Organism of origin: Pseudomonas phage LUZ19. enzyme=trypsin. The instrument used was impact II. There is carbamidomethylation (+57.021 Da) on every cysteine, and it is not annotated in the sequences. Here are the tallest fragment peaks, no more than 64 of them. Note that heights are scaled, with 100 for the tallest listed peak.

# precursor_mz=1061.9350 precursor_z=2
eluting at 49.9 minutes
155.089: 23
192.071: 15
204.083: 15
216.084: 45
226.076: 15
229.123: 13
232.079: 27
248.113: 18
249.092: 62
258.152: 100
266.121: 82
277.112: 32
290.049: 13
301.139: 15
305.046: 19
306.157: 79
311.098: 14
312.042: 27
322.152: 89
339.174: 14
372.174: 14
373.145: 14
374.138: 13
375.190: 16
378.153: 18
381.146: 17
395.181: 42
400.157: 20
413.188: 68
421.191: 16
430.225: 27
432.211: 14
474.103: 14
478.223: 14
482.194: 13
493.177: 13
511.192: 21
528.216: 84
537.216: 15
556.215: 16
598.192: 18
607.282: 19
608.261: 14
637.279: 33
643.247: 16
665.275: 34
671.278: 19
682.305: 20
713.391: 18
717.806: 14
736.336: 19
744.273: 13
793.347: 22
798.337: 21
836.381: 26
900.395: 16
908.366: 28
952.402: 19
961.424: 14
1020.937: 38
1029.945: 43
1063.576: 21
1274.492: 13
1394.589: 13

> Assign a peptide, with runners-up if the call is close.
HQFDHQDEWTQSFDM(ox)R
Confidence in the match: 99%

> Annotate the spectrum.
  248.113 b2-H2O
  266.121 b2
  322.152 y2
  395.181 b3-H2O
  400.157 int FDH
  413.188 b3
  511.192 b4-NH3
  528.216 b4
  607.282 y5-CH4SO
  608.261 y9++
  637.279 a5
  665.275 b5
  671.278 y5
  717.806 b11-H2O++
  793.347 b6
  798.337 y12++
  836.381 y7-CH4SO
  900.395 y7
  908.366 b7
  1394.589 y11-CH4SO